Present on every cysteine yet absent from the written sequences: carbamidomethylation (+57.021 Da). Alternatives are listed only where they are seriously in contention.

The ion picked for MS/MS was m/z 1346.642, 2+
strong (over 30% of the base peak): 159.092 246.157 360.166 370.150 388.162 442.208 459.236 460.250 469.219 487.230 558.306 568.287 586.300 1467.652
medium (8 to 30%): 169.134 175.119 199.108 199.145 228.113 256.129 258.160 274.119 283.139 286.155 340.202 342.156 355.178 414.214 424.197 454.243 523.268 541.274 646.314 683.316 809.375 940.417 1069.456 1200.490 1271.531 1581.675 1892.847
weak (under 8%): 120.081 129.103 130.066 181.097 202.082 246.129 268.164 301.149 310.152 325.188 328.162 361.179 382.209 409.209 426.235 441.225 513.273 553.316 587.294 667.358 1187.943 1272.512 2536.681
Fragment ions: 246.157 (y_2), 487.230 (b_5), 159.092 (immonium W), 469.219 (b_5-H2O), 568.287 (b_6-H2O), 459.236 (a_5), 370.150 (b_4-H2O), 586.300 (b_6), 360.166 (a_4), 460.250 (y_4), 1467.652 (y_13), 558.306 (a_6), 388.162 (b_4), 286.155 (internal-WV), 1581.675 (y_14), 175.119 (y_1), 940.417 (y_8), 646.314 (y_6), 809.375 (y_7), 258.160 (internal-WV-CO), 1200.490 (y_10), 274.119 (internal-SW), 199.108 (internal-PT), 1069.456 (y_9), 1271.531 (y_11), 199.145 (internal-VV), 667.358 (b_7-H2O), 181.097 (internal-PT-H2O), 361.179 (y_3), 382.209 (internal-NPVA), 202.082 (b_3), 426.235 (internal-PTIN), 268.164 (internal-PVA), 325.188 (internal-INP)
Suggested sequence: GGSWVVVDPTINPVAMEMYADVDAR
Conf.: 0.99
Modifications: none; Calculated mass: 2691.2673 Da; Backbone bonds with an ion: 16 of 24; Neutral mass: 2691.269 Da; Order not shown by the fragments: G1-S3, V7-I11, P13-V14, A20-D21

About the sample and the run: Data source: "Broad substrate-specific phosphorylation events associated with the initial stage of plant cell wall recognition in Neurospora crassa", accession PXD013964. The origin of the sample is Neurospora crassa. Enzyme used for proteolysis: trypsin. Instrument: Q Exactive.